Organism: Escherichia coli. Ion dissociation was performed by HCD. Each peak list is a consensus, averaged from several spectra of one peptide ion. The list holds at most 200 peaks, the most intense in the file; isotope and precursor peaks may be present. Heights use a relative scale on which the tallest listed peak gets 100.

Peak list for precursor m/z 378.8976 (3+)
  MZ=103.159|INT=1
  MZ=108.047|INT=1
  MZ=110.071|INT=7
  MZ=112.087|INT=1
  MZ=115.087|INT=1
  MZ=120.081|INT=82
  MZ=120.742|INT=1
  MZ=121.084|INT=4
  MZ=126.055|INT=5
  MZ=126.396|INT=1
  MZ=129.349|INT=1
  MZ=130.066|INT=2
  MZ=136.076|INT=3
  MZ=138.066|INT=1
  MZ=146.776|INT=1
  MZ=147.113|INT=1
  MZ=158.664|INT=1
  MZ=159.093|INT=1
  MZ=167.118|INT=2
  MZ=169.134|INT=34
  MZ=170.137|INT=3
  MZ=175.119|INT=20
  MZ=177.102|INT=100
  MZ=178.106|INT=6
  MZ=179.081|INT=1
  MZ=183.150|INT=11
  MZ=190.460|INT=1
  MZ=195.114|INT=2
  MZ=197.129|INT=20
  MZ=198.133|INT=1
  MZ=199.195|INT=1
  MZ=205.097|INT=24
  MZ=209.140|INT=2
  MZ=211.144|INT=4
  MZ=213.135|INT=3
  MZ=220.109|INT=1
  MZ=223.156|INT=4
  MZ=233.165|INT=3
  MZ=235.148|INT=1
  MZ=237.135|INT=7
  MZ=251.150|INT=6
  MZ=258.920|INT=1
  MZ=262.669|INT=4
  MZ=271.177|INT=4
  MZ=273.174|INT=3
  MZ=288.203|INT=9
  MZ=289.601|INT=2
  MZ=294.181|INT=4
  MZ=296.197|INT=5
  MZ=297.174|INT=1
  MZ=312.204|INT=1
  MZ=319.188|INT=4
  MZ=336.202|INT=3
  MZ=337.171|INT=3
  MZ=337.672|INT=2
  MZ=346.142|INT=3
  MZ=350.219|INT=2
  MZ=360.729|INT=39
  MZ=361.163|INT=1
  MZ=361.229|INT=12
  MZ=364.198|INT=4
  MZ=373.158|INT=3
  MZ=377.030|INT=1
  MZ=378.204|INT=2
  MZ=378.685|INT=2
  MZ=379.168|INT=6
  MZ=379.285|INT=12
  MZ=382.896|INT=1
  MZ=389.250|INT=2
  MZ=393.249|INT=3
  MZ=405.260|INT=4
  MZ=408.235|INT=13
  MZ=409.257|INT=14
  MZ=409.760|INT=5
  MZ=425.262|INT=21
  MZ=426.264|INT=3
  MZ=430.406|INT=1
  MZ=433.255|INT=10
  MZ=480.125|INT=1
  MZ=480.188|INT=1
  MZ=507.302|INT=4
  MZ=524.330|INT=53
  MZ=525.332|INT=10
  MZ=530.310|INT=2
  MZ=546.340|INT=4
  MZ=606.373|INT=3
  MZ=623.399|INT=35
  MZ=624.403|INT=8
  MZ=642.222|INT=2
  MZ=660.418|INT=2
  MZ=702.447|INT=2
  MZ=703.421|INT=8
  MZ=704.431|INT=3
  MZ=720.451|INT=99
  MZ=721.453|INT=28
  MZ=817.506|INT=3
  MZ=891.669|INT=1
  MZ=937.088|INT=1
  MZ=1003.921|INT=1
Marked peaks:
y1 +R: 175.119
y2 +I: 288.203
y3 +H: 425.262
y3^2+: 213.135
y4 +V: 524.330
y4^2+: 262.669
y5 +V: 623.399
y5^2+: 312.204
y6 +P: 720.451
y6^2+: 360.729
y7 +P: 817.506
y7^2+: 409.257
y7^3+: 273.174
b2 +GF: 205.097
y2-17: 271.177
y3-17: 408.235
y4-17: 507.302
y5-17: 606.373
y6-17: 703.421
a2: 177.102
PP-28 internal: 167.118
PV-28 internal: 169.134
LP-28 internal: 183.150
PP internal: 195.114
PV internal: 197.129
VH-28 internal: 209.140
LP internal: 211.144
HI-28 internal: 223.156
VH internal: 237.135
HI internal: 251.150
PPV internal: 294.181
PVV internal: 296.197
VVH internal: 336.202
VHI internal: 350.219
PPVV internal: 393.249
PVVH internal: 433.255
PPVVH internal: 530.310
PVVHI internal: 546.340
imm(H): 110.071
imm(R-17): 112.087
imm(F): 120.081
imm(F) isotope: 121.084
PV-28 internal isotope: 170.137
a2 isotope: 178.106
PV internal isotope: 198.133
y6^2+ isotope: 361.229
y7^2+ isotope: 409.760
y3 isotope: 426.264
y4 isotope: 525.332
y5 isotope: 624.403
y6-17 isotope: 704.431
y6 isotope: 721.453
Call: GFLPPVVHIR (confidence 99%)
Modified residues: none | Molecular formula: C55H87N15O11 | Theoretical neutral mass: 1133.6709 Da | Explained intensity: 89% | Backbone bonds with an ion: 8 of 9